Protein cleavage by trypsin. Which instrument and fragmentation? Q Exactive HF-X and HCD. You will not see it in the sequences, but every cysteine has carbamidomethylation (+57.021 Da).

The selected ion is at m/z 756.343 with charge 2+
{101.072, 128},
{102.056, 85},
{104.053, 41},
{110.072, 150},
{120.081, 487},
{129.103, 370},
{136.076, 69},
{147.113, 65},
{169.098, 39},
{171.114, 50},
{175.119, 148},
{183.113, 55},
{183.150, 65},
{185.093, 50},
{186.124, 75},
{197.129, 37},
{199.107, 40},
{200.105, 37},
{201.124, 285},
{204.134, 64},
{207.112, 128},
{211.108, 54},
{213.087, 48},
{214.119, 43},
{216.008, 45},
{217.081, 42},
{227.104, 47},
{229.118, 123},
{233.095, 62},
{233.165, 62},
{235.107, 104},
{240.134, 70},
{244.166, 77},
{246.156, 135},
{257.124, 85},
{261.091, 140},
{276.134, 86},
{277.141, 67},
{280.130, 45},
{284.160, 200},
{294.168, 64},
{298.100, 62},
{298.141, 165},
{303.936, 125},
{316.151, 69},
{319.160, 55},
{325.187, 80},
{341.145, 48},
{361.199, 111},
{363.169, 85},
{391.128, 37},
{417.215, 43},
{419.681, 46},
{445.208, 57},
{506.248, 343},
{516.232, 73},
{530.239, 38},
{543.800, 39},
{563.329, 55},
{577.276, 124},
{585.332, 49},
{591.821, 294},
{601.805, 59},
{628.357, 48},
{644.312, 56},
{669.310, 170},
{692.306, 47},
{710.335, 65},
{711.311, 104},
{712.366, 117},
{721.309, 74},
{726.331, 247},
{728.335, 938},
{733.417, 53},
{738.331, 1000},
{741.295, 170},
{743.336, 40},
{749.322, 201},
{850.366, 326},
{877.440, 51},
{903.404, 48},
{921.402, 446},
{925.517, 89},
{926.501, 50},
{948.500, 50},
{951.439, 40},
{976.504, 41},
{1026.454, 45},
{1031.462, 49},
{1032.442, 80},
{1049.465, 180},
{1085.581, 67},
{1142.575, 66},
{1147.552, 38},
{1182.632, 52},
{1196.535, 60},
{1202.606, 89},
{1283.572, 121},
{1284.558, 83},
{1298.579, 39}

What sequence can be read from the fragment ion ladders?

The precursor at m/z 756.343, charge 2+, has a neutral mass of 1510.671 Da.

The y series goes from the C-terminus, and its starting value is water plus a proton (19.018):
y1 175.119: +156.101 = R
y2 361.199: +186.080 = W
y4 577.276: +216.077 = perhaps D + T, or E + S (order unknown)
y5 692.306: +115.030 = D
y6 749.322: +57.016 = G
y7 850.366: +101.044 = T
y8 921.402: +71.036 = A
y9 1049.465: +128.063 = Q
y10 1196.535: +147.070 = F
y11 1283.572: +87.037 = S
From: last y ion; to: whole peptide (MH+); difference: 228.11 = perhaps D + L/I, or E + V, or M + P (order unknown)

b-ion series, N-terminus onward, starting at 1.007 (a proton):
b2 229.118: +228.111 = perhaps D + L/I, or E + V, or M + P (order unknown)
b3 316.151: +87.033 = S

Putting the steps together: [gap 228.111]SFQATGD[gap 216.077]WR. This is not a full sequence.

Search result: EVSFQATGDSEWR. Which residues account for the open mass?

EV weighs 228.111, for the gap of 228.111.
SE weighs 216.075, for the gap of 216.077.
Calculated mass 1510.669 Da; observed 1510.671 Da.

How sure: 0.99
Assigned peaks:
- immonium Q, 101.07
- a1, 102.06
- immonium F, 120.08
- y1, 175.12
- a2, 201.12
- b2-H2O, 211.11
- b2, 229.12
- b3-H2O, 298.14
- b3, 316.15
- y2, 361.20
- int. SFQ, 363.17
- b4-H2O, 445.21
- y9-H2O(2+), 516.23
- y4, 577.28
- b6-H2O, 644.31
- y5, 692.31
- y6, 749.32
- y7, 850.37
- y8-H2O, 903.40
- y8, 921.40
- y9-H2O, 1031.46
- y9-NH3, 1032.44
- y9, 1049.47
- y10, 1196.54
- y11, 1283.57